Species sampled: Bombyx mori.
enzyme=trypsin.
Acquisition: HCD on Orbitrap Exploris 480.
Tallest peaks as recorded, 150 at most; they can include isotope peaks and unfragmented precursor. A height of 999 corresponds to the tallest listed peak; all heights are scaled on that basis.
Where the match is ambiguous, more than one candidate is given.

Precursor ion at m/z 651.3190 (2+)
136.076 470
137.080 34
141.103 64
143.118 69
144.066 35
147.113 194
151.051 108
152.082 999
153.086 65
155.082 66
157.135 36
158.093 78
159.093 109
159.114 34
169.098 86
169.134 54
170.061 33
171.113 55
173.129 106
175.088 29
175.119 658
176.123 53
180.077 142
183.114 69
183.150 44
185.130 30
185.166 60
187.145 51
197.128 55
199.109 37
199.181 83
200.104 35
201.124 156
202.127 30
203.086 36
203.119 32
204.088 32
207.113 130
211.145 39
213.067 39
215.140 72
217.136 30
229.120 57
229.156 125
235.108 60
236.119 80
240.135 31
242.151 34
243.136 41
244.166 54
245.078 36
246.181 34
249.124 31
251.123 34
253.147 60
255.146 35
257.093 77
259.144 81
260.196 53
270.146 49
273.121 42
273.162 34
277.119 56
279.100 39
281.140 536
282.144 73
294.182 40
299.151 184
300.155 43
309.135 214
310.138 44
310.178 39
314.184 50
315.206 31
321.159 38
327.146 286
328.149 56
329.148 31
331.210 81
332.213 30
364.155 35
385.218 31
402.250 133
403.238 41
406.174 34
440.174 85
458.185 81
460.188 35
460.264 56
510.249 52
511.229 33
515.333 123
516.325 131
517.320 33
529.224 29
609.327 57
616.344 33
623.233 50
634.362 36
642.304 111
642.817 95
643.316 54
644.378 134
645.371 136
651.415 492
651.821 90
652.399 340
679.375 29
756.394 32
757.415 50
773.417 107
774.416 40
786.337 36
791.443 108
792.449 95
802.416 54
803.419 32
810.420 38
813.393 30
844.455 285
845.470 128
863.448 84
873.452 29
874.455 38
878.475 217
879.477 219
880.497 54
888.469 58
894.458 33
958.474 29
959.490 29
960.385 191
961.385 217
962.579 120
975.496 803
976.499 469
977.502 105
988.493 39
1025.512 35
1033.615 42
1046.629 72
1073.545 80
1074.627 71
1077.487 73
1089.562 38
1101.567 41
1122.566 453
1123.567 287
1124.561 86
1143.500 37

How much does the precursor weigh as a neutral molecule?
1300.623 Da; that is (m/z − 1.00728) times 2.

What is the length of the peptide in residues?
It has 10 residues.

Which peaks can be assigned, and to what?
ion	m/z
y1	175.119
y6	773.417
y7	844.455
y8	975.496
y9	1122.566
b1	180.077
b2	327.146
b3	458.185
b4	529.224
b5++	329.148
y1-NH3	158.093
y2-NH3	273.121
y3-H2O	385.218
y6-NH3	756.394
y8-NH3	958.474
b2-H2O	309.135
b3-H2O	440.174
a1	152.082
a2	299.151
internal MAQE	460.188
a1 iso1	153.086
y1 iso1	176.123
a2 iso1	300.155
b2-H2O iso1	310.138
b2 iso1	328.149
y6 iso1	774.416
y8 iso1	976.499
y8 iso2	977.502
y9 iso1	1123.567
y9 iso2	1124.561

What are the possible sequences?
#1 (ac)-HFMAQEILDR (prob. 85%)